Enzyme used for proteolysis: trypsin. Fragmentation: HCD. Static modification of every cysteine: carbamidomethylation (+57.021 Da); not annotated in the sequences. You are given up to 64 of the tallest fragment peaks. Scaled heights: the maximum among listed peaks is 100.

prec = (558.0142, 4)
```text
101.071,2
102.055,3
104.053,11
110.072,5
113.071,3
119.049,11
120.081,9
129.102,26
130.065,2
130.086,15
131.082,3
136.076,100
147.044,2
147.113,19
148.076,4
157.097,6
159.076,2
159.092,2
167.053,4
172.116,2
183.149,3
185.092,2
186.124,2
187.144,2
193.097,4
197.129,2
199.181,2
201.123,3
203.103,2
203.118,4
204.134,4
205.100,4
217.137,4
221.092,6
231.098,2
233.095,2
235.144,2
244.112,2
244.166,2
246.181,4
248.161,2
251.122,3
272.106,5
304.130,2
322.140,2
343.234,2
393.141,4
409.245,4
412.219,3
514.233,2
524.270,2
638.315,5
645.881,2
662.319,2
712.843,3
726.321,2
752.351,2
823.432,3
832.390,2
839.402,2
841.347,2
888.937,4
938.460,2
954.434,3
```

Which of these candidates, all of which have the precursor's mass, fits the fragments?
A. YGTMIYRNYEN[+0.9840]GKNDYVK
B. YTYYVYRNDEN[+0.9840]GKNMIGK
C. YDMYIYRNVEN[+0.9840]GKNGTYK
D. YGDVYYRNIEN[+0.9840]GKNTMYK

Answer: A
The b and y ions that match come to 12 for A, 2 for B, 1 for C and 2 for D.

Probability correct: 95%
Fragment ions: immonium E = 102.055; immonium M = 104.053; y1-H2O = 129.102; y1-NH3 = 130.086; int GT-CO = 131.082; immonium Y = 136.076; y1 = 147.113; int GT = 159.076; int GK = 186.124; a2 = 193.097; int TM-CO = 205.100; b2 = 221.092; int TM = 233.095; y2 = 246.181; b3-H2O = 304.130; b3 = 322.140; int NDY = 393.141; y3 = 409.245; y7²⁺ = 412.219; y4 = 524.270; y5 = 638.315; y7 = 823.432; y13²⁺ = 832.390; y14²⁺ = 888.937; y8 = 938.460